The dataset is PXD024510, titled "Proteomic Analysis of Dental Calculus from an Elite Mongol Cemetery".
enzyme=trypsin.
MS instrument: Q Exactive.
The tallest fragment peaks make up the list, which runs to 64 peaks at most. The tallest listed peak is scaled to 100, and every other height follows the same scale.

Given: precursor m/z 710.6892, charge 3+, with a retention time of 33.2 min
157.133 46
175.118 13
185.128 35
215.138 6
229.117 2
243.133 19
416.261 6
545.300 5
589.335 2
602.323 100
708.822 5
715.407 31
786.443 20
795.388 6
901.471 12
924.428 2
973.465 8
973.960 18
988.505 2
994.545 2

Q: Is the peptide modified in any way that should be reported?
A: No.

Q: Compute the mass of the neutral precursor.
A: Mass (neutral) 2129.046 Da, computed as (m/z − 1.00728) × 3.

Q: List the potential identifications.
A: AIVEEHGKDYSDAIGEIQR 99%

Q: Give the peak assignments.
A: 157.133 a2 | 175.118 y1 | 185.128 b2 | 215.138 internal EI-CO | 229.117 internal VE | 243.133 internal EI | 416.261 y3 | 545.300 y4 | 602.323 y5 | 715.407 y6 | 786.443 y7 | 901.471 y8 | 973.465 y17++ | 973.960 y17++ 13C | 988.505 y9

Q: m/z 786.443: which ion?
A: The m/z 786.443 peak is y7, meaning the last 7 residues (AIGEIQR), charge 1+.

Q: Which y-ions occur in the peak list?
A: y1, y3, y4, y5, y6, y7, y8, y9 and y17.

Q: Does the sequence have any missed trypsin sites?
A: Yes, 1; the enzyme did not cut after K8.